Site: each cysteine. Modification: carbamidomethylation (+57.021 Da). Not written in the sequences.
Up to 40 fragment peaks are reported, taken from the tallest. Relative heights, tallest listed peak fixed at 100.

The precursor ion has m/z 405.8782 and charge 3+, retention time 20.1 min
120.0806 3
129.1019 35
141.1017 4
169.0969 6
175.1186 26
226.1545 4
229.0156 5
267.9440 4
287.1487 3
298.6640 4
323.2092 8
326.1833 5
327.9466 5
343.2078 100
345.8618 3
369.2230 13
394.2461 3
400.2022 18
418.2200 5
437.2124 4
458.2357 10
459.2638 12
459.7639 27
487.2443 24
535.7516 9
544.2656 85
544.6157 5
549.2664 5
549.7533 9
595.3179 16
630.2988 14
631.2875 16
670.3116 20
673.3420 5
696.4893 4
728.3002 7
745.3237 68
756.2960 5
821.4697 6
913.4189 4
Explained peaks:
ion	m/z
immonium F	120.0806
int PA-CO	141.1017
int PA	169.0969
y1	175.1186
y3-NH3	326.1833
y3	343.2078
prec-NH3(3+)	400.2022
int NFR	418.2200
b7(2+)	437.2124
y4	458.2357
y8(2+)	487.2443
y9-NH3(2+)	535.7516
y9(2+)	544.2656
y6	670.3116
Proposed peptides:
#1 KNFRPDDPAR: very high, 99%
Modified residues: none | Error: -2.3 ppm | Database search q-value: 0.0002 | Precursor neutral mass: 1214.613 Da | Order not fixed by the main ion series: F3-R4, P5-D6, P8-A9

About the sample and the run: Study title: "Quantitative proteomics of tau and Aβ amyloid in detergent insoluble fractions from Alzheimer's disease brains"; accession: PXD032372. Sample organism: Homo sapiens. The sample: material: frontal cortex; clinical group: Alzheimer's disease. Proteolysis: Lys-N. The fragmentation method was HCD, and the measurements were made on Orbitrap Eclipse.